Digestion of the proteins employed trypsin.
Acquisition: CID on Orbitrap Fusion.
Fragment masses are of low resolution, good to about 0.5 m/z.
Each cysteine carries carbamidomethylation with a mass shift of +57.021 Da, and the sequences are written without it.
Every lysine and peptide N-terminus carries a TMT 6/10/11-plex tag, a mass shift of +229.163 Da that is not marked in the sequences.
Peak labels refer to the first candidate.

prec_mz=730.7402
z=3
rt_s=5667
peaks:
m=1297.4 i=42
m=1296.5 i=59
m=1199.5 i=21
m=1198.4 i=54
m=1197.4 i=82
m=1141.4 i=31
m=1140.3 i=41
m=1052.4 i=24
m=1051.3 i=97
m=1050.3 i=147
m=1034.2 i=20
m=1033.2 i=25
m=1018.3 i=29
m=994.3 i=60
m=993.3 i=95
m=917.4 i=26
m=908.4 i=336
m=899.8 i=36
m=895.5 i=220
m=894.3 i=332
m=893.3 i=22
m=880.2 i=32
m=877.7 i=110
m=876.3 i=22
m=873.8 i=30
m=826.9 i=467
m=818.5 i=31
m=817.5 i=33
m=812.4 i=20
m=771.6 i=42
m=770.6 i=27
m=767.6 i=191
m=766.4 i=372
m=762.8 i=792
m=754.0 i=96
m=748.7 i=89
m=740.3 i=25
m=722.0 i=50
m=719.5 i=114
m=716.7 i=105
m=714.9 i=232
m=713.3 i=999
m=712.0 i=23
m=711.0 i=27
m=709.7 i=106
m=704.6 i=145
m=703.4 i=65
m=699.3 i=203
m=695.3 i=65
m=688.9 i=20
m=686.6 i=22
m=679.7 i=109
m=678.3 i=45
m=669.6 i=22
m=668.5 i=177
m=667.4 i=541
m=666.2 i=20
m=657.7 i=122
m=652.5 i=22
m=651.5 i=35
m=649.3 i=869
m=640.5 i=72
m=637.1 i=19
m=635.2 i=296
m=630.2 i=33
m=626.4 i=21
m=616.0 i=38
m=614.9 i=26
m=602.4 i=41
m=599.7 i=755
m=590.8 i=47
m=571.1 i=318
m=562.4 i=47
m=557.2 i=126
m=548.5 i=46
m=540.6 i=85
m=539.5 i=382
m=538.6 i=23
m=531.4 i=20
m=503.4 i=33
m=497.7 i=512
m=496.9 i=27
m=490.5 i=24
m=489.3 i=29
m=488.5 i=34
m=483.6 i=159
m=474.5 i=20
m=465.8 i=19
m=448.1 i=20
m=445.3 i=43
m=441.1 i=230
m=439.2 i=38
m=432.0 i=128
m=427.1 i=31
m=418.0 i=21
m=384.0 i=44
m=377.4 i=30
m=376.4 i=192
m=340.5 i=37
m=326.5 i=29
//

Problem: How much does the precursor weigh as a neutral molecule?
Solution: 2189.199 Da, found by subtracting 1.00728 from the m/z and multiplying the difference by 3.

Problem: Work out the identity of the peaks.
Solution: y1 +K at 376.4, y2 +Y at 539.5, y3 +Q at 667.4, y5 +QV at 894.3, b2 +QS at 445.3, b6^2 at 441.1, b8^2 +LF at 571.1, b12^2 at 762.8, b13^2 +Q at 826.9, b14^2 +Y at 908.4, b7^2 or y6^2 at 497.7, y8^2 or b9^2 at 599.7, y3-H2O or b10^2 at 649.3, y10^2 or b11^2 at 713.3, y4 or b5 at 766.4, b7 or y6 at 993.3, b9 or y8 at 1197.4, y1 M+1 at 377.4, y2 M+1 at 540.6, y3 M+1 at 668.5, y5 M+1 at 895.5

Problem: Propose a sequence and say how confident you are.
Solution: QSPHSNLFGVQVQYK
Confidence in the match: 0.99

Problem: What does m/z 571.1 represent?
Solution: At m/z 571.1: b8^2, corresponding to the first 8 residues (QSPHSNLF), charge 2+.